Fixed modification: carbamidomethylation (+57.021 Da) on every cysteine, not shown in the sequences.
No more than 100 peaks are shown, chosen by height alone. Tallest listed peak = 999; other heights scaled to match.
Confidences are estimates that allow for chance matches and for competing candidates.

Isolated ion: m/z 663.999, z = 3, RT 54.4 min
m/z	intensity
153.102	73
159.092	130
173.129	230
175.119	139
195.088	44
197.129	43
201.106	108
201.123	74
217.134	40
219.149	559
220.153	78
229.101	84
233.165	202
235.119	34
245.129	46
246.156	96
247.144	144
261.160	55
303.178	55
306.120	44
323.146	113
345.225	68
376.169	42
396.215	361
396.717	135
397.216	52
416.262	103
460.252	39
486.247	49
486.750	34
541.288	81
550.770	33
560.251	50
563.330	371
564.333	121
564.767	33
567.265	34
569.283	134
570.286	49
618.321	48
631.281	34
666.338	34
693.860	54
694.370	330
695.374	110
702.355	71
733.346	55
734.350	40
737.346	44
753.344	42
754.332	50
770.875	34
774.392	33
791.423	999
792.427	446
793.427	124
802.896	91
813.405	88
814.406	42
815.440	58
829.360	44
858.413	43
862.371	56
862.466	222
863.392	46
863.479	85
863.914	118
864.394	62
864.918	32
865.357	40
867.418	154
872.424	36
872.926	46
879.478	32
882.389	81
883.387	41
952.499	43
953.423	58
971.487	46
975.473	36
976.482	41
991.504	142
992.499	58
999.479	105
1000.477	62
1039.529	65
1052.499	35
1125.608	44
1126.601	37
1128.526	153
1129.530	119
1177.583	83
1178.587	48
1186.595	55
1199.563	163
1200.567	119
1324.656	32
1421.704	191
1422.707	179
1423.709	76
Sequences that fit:
1. FVQGHPFWEAPMFLQR (prob. 0.99)
Modified residues: none
Elemental formula: C96H132N24O21S
Theoretical neutral mass: 1988.9720 Da
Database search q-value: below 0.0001
Measured neutral mass: 1988.975 Da
Residues the ladder does not order: F1-V2, Q3-H5
Ions assigned:
mz,ion
791.423,y6
219.149,a2
792.427,y6 isotope
563.330,y4
396.215,y6(2+)
694.370,y5
862.466,y7
233.165,internal FL-CO
1421.704,y11
1422.707,y11 isotope
1199.563,b10
1128.526,b9
247.144,b2
991.504,y8
175.119,y1
396.717,y6(2+) isotope
569.283,b5
159.092,imm. W
793.427,y6 2nd isotope
564.333,y4 isotope
1129.530,b9 isotope
1200.567,b10 isotope
863.914,y14-NH3(2+)
323.146,internal QGH
695.374,y5 isotope
201.106,internal PM-CO
999.479,b8
416.262,y3
813.405,b7
229.101,internal PM
1177.583,y9
541.288,a5
220.153,a2 isotope
1423.709,y11 2nd isotope
702.355,y11-H2O(2+)
1000.477,b8 isotope
992.499,y8 isotope
261.160,internal FL
303.178,y2
397.216,y6(2+) 2nd isotope
560.251,internal PFWE
570.286,b5 isotope
1178.587,y9 isotope
872.926,y14(2+) isotope
971.487,a8
245.129,internal PF
195.088,internal GH
814.406,b7 isotope
376.169,internal PMF
217.134,internal PF-CO
872.424,y14(2+)
666.338,b6
235.119,internal HP
770.875,y12-H2O(2+)
564.767,b9(2+)
774.392,y6-NH3
1324.656,y10

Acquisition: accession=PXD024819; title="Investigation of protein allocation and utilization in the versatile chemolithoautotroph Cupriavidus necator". The sample under study is from Cupriavidus necator H16. The sample: strain: H16 (DSM 428); genome: GCA_000009285.2; material: whole cells; setting: chemostat steady state; medium: minimal medium, ammonium limitation (fructose carbon source); dilution rate: 0.25 per hour. Cleavage enzyme: trypsin. For these measurements the instrument was Q Exactive HF and fragmentation was done by HCD.